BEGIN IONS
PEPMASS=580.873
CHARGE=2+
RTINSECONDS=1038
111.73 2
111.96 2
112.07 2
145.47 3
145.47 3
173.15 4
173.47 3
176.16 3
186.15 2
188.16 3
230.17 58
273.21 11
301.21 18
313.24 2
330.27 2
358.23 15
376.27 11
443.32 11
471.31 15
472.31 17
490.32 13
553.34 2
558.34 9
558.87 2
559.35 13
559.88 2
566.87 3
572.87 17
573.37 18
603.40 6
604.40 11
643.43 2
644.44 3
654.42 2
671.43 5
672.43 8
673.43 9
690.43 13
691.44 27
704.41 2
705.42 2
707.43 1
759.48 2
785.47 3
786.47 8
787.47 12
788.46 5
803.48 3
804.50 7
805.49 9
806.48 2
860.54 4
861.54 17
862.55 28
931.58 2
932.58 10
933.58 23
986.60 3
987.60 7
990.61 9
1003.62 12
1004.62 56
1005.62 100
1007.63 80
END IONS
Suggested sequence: (tmt)-AGISLNK(tmt) [99%]
Calculated mass: 1159.7331 Da
Explained intensity: 26%
Bonds covered: 6 of 6
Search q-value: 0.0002
Protein's organism: Chaetomium thermophilum
Residues the ladder does not order: none
Fragment matches:
- 230.17: whole tag
- 273.21: a_1
- 301.21: b_1
- 358.23: b_2
- 376.27: y_1
- 443.32: a_3
- 471.31: b_3
- 490.32: y_2
- 558.34: b_4
- 603.40: y_3
- 643.43: a_5
- 671.43: b_5
- 690.43: y_4
- 785.47: b_6
- 860.54: y_6

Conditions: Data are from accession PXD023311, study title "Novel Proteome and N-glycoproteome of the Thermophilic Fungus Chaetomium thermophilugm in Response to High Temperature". Sample source (organism): Thermochaetoides thermophila. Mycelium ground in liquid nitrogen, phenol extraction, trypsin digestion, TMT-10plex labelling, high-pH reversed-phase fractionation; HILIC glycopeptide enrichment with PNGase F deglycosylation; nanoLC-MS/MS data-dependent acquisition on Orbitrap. Proteolysis: trypsin. Recorded with HCD fragmentation (instrument: Q Exactive Plus).